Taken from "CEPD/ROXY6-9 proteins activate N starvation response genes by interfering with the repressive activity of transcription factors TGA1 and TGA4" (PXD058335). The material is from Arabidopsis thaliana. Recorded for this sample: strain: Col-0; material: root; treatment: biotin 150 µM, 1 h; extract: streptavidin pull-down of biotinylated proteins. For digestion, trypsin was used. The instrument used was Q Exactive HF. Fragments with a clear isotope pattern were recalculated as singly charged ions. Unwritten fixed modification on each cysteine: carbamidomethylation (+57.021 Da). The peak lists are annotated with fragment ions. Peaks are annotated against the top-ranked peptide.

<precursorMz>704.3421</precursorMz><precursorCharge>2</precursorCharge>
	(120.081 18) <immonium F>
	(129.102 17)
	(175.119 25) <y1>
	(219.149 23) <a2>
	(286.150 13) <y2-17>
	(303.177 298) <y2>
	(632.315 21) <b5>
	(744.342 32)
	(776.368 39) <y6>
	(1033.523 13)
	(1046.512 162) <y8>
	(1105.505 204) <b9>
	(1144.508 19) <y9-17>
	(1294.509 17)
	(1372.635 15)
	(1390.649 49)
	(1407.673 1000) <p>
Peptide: FVDNRPFNDQR 0.90
Modified residues: none; Chemical formula: C61H90N20O19; Calculated monoisotopic mass: 1406.6691 Da; Error: +0.4 ppm